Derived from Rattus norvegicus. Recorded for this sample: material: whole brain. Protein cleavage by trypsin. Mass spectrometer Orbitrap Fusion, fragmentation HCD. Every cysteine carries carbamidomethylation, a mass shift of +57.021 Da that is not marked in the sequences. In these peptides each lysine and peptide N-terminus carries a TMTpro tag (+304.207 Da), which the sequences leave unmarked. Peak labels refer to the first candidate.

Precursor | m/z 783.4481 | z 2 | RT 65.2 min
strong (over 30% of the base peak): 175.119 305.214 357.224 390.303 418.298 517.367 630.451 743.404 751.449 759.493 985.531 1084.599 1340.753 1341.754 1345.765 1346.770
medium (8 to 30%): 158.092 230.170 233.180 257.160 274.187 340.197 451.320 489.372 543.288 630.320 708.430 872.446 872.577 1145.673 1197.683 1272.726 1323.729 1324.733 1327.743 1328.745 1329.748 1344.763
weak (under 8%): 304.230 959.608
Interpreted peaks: 418.298 [b1], 751.449 [p-CH4SO^2], 517.367 [b2], 759.493 [b4], 390.303 [a1], 175.119 [y1], 743.404 [y7-CH4SO], 1084.599 [y10-CH4SO], 357.224 [y3-CH4SO], 305.214 [cleaved tag], 630.451 [b3], 985.531 [y9-CH4SO], 872.577 [b5], 872.446 [y8-CH4SO], 274.187 [y2], 158.092 [y1-NH3], 630.320 [y6-CH4SO], 489.372 [a2], 543.288 [y5-CH4SO], 1145.673 [b8], 257.160 [y2-NH3], 959.608 [b6]
Possible identities:
  LVLELSGEM(ox)VR - almost certain
PTMs: oxidation on M9
Theoretical neutral mass: 1564.8819 Da
Precursor error: -0.2 ppm
Bonds covered: 9 of 10
Order not shown by the fragments: G7-E8